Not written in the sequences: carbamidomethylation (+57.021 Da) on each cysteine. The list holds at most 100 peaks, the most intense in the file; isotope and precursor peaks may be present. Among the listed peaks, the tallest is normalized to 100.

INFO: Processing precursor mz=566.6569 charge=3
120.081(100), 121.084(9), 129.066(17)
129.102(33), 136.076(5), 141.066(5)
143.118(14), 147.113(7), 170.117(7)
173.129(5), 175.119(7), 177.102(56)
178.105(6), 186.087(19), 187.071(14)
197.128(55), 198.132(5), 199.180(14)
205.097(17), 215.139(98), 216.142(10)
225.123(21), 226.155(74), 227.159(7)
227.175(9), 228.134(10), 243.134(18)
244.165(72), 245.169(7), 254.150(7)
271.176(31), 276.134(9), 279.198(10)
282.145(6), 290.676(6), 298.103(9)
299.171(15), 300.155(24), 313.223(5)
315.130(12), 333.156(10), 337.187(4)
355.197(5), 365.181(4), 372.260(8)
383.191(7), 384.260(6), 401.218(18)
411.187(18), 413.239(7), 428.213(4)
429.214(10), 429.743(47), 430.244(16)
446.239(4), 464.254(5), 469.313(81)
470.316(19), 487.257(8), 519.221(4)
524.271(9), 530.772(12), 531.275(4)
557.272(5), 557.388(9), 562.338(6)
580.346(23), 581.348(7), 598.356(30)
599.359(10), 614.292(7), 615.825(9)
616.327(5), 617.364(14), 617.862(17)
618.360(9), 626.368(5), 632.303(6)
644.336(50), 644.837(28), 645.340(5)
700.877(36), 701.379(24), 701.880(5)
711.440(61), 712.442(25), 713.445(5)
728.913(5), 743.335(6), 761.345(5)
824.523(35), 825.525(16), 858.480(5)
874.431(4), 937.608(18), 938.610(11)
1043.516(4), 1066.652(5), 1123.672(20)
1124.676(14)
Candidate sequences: no peptide assigned
Observed mass: 1696.949 Da

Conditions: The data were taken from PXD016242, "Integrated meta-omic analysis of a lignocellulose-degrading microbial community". Experimental condition: organism: SEM1b microbial consortium (Ruminiclostridium thermocellum, Coprothermobacter proteolyticus, Methanothermobacter thermautotrophicus and others); material: cells from culture; medium: spruce cellulose medium; time: 23 h. Digestion was done with trypsin. Fragmentation by HCD; spectra measured on Q Exactive.